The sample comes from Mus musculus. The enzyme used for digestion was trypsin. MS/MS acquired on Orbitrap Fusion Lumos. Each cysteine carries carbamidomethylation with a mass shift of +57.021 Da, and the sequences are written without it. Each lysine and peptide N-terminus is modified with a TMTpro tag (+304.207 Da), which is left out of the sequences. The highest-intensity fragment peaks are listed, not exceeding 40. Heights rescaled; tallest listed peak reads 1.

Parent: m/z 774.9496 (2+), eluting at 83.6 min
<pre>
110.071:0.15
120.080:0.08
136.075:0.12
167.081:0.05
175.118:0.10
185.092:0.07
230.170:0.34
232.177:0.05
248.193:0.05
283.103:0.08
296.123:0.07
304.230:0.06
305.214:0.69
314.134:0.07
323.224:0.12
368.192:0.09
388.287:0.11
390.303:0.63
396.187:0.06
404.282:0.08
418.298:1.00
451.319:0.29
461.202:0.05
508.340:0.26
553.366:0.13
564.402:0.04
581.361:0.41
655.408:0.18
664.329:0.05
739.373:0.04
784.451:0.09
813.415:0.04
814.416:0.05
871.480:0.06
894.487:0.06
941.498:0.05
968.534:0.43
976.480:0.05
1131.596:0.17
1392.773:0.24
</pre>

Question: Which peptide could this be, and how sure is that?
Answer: IYPSEFGK
Estimated probability: 0.99

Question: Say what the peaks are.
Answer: 120.080: imm. F, 136.075: imm. Y, 167.081: PS-18 internal, 185.092: PS internal, 296.123: PSE-18 internal, 305.214: cleaved tag, 314.134: PSE internal, 390.303: a1, 418.298: b1, 451.319: y1, 461.202: PSEF internal, 508.340: y2, 553.366: a2, 581.361: b2, 655.408: y3, 784.451: y4, 871.480: y5, 894.487: b5, 968.534: y6, 1131.596: y7